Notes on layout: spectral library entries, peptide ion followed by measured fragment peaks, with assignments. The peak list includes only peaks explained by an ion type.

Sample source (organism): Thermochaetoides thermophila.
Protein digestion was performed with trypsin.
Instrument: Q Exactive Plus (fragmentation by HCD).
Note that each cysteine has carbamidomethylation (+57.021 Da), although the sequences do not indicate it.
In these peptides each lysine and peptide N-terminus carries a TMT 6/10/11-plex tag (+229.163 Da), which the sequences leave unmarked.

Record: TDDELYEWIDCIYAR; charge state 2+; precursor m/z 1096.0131
136.075	10	immonium Y
159.091	19	immonium W
175.118	33	y1
230.169	44	intact tag
303.222	7	a1
331.217	13	b1
392.192	10	y3-NH3
409.217	8	y3
446.243	35	b2
561.270	74	b3
662.316	10	a4
682.332	100	y5
690.312	45	b4
775.401	7	a5
797.359	16	y6
803.396	39	b5
910.443	13	y7
966.461	32	b6
1087.009	18	precursor-H2O²⁺
1225.570	16	y9
1281.580	22	b8
1388.628	20	y10
1394.661	8	b9
1501.707	13	y11
1509.692	20	b10
1630.741	15	y12
1745.781	8	y13
1746.779	9	y13+i
ID confidence: very high

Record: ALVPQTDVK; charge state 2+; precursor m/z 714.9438
226.118	2	int. PQ
230.169	15	intact tag
273.212	5	a1
301.206	17	b1
376.275	12	y1
386.295	7	a2
414.290	47	b2
442.192	3	int. PQTD
458.768	4	y6²⁺
475.343	24	y2
485.363	12	a3
513.358	65	b3
541.259	2	int. PQTDV
590.369	5	y3
691.417	7	y4
705.939	2	precursor-H2O²⁺
738.466	2	b5
819.475	3	y5
839.517	1	b6
898.516	3	y6-H2O
916.528	100	y6
954.544	12	b7
1015.597	11	y7
1053.611	3	b8
1128.679	7	y8
ID confidence: very high

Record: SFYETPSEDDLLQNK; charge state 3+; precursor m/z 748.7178
230.169	37	intact tag
376.274	48	y1
429.160	12	int. PSED
464.269	10	b2
473.292	7	y2-NH3
490.318	66	y2
544.187	45	int. PSEDD
601.349	27	y3-NH3
618.376	76	y3
627.334	15	b3
657.273	6	int. PSEDDL
714.434	6	y4-NH3
728.380	7	a4
731.460	40	y4
756.375	54	b4
829.428	11	a5
839.411	15	b5-H2O
857.421	100	b5
1041.501	13	b7
1400.603	32	b10
ID confidence: very high

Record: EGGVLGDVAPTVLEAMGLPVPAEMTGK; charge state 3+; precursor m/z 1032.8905
181.097	10	int. PT-H2O
199.107	4	int. PT
270.180	3	int. GVL
280.165	8	int. PTV-H2O
298.139	5	int. PAE
298.175	6	int. PTV
376.274	3	y1
411.259	4	int. PTVL
433.296	9	y2
481.761	11	y7²⁺
534.343	10	y3
540.302	12	int. PTVLE
572.322	4	b4
611.339	7	int. PTVLEA
665.384	9	y4
685.407	5	b5
794.426	7	y5
857.455	21	b7
865.463	4	y6
956.523	30	b8
962.516	50	y7
1026.557	4	y18-H2O²⁺
1027.560	100	b9
1061.582	3	y8
1158.636	84	y9
1207.648	5	b11-H2O
1225.660	8	b11
1271.721	4	y10
1324.730	9	b12
1328.741	9	y11
ID confidence: very high

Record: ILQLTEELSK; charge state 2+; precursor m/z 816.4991
230.170	100	intact tag
315.258	41	a1
343.253	80	b1
376.275	39	y1
456.337	47	b2
463.306	44	y2
556.400	9	a3
576.391	33	y3
584.395	68	b3
669.488	8	a4
697.480	46	b4
705.434	30	y4
798.529	17	b5
807.496	33	precursor-H2O²⁺
807.994	47	precursor-NH3²⁺
834.475	27	y5
927.570	24	b6
935.523	67	y6
1048.607	51	y7
1056.612	35	b7
1159.641	13	y8-NH3
1169.698	20	b8
1176.667	43	y8
1256.729	12	b9
1289.748	70	y9
ID confidence: very high

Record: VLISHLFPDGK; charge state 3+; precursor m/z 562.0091
110.071	43	immonium H
120.080	3	immonium F
213.086	2	int. PD
230.170	8	intact tag
323.191	16	y4²⁺
329.238	4	b1
376.275	2	y1
381.246	24	b5-H2O²⁺
390.252	66	b5²⁺
396.725	3	y5²⁺
433.296	40	y2
442.322	7	b2
446.794	19	b6²⁺
520.328	4	b7²⁺
548.323	19	y3
555.406	15	b3
624.428	16	b4-H2O
627.369	1	y4-H2O
642.438	68	b4
645.376	100	y4
751.502	6	a5
761.486	5	b5-H2O
779.497	21	b5
792.445	29	y5
892.581	5	b6
905.529	4	y6
1039.652	2	b7
ID confidence: very high